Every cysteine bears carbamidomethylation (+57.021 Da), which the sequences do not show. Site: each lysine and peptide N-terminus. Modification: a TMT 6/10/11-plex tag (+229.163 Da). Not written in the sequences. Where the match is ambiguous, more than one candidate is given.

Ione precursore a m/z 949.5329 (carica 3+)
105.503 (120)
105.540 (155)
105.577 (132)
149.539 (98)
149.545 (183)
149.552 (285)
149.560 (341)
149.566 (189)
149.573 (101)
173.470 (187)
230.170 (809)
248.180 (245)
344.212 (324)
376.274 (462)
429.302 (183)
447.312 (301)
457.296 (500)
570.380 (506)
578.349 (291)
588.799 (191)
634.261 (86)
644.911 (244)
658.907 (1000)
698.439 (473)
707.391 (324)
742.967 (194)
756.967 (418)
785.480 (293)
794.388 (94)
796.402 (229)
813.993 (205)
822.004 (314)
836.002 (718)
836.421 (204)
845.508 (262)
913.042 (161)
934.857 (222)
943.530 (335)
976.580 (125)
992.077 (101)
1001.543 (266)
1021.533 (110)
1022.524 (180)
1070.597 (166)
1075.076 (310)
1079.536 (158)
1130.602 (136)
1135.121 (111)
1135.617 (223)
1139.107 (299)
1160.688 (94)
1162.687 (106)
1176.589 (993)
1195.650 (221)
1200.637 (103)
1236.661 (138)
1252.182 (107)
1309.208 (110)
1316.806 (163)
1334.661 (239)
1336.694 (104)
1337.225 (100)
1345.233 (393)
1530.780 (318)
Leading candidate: NLIQFGGKPVGTPGWEEMAK - 0.99
Molecular formula: C122[13C]12H211N28[15N]3O34S | Mass error: -0.0 ppm | Intensity explained: 69% | Bonds covered: 15 of 19 | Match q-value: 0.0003 | Taxon: Chaetomium thermophilum | Order not shown by the fragments: G6-K8, P9-V10, W15-E16
Peaks accounted for: y1 at 376.274; y2 at 447.312; y3 at 578.349; y4 at 707.391; y6 at 1022.524; y7 at 1079.536; y8 at 1176.589; y8++ at 588.799; y10 at 1334.661; y12 at 1530.780; y15++ at 1001.543; y16++ at 1075.076; y17++ at 1139.107; y18++ at 1195.650; y19++ at 1252.182; b1 at 344.212; b2 at 457.296; b3 at 570.380; b4 at 698.439; b5 at 845.508; b8 at 1316.806; b8++ at 658.907; b10++ at 756.967; b11++ at 785.480; b12++ at 836.002; b14++ at 913.042; b16++ at 1070.597; b17++ at 1135.121; b18++ at 1200.637; y17-NH3++ at 1130.602; a2 at 429.302; precursor-H2O+++ at 943.530; tag ion at 230.170; b17++ iso1 at 1135.617

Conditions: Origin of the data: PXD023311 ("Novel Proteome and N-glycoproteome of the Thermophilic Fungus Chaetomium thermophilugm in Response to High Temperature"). Species of origin: Thermochaetoides thermophila. Experimental condition: strain: CGMCC 3.17990; material: mycelium; medium: CCM medium; time: 3 days growth; temperature: 30, 50 and 55 °C mixed in one TMT set; fraction: 18. Digestion: trypsin. The instrument was Q Exactive Plus, and the fragmentation method was HCD.